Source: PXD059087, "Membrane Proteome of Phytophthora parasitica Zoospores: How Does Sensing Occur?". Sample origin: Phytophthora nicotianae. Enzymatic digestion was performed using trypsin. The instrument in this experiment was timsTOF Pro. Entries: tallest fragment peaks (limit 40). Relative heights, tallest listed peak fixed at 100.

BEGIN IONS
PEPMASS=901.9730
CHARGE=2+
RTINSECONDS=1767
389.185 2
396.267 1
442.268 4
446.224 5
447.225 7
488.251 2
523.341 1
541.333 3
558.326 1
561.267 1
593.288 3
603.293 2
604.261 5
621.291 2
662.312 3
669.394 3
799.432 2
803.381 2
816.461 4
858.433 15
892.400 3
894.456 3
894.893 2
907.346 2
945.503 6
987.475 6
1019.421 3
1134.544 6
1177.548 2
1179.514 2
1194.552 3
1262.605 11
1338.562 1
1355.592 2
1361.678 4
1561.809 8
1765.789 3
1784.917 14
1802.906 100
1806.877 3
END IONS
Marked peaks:
561.27 → y4
662.31 → y5
858.43 → y7
987.48 → y8
1134.54 → y9
1262.61 → y10
1361.68 → y11
1561.81 → y13
442.27 → b4
541.33 → b5
669.39 → b6
816.46 → b7
945.50 → b8
799.43 → b7-NH3
Peptide candidates: {"LQTVVQFEPVTEEQR": 0.99}
Modifications: none
Precursor error: +5.8 ppm
Explained intensity: 30%
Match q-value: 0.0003
Protein match: Long-chain-fatty-acid--CoA ligase (AM587_10008701, W2IPW8)
Protein positions: 187-201
Species: Phytophthora nicotianae
Precursor neutral mass: 1801.931 Da